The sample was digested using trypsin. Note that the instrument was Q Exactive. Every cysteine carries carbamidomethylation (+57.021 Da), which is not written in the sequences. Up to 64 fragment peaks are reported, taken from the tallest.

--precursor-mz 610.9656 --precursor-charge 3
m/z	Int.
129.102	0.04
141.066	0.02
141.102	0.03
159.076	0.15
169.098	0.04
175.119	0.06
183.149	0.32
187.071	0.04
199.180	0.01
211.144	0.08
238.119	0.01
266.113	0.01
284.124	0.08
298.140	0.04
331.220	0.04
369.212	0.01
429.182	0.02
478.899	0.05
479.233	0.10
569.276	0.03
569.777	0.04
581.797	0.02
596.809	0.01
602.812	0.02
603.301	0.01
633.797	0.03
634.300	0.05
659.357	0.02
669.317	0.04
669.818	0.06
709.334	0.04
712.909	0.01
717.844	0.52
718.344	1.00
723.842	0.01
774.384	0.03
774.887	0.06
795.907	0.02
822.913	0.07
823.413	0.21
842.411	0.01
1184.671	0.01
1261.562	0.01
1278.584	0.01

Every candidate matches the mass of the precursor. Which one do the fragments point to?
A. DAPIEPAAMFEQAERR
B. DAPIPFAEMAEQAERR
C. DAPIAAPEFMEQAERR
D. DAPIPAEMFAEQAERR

It is D, DAPIPAEMFAEQAERR.

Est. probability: 99%
Marked peaks:
y1 175.119
y2 331.220
y5 659.357
y9++ 569.276
y10++ 633.797
y11++ 669.317
y12++ 717.844
y13++ 774.384
y14++ 822.913
b2 187.071
b3 284.124
y7-NH3 842.411
y12-NH3++ 709.334
b3-H2O 266.113
a2 159.076
int(PAE) 298.140
int(PAEM) 429.182
y9++ 13C 569.777
y10++ 13C 634.300
y11++ 13C 669.818